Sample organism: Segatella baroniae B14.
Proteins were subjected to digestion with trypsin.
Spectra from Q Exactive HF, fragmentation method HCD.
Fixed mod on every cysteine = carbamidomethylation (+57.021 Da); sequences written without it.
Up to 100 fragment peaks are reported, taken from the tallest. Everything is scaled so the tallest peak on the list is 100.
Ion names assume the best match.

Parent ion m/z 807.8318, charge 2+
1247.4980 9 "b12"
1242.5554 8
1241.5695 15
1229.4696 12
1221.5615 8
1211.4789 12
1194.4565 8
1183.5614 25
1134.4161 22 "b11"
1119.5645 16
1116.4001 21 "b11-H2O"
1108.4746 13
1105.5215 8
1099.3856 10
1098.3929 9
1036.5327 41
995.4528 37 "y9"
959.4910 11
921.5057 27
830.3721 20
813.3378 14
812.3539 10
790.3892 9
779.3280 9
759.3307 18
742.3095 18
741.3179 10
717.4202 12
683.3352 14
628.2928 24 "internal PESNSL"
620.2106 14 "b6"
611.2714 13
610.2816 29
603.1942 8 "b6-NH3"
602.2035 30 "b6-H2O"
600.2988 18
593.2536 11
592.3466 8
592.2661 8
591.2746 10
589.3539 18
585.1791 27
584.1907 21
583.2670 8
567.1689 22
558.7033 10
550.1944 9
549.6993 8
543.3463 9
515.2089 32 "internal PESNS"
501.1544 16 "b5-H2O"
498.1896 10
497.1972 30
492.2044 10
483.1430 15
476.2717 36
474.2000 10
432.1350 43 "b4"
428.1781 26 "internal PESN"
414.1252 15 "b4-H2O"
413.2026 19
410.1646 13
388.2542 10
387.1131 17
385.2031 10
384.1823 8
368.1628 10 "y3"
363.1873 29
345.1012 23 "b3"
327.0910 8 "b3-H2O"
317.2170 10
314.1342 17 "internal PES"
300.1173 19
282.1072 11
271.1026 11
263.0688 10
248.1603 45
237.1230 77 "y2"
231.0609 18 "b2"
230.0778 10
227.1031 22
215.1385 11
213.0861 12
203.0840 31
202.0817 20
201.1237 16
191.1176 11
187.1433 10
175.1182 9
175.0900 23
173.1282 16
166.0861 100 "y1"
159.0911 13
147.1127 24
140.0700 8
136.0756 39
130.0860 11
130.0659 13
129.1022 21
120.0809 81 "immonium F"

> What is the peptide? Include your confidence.
DDNSSTPESNSLMAF
Estimated probability: 99%
Runners-up: none close

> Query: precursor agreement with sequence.
The computed m/z is 807.8330; the error is therefore -1.5 ppm.

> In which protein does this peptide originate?
Putative lipoprotein (PBR_0668, D8DZR1), residues 351 to 365.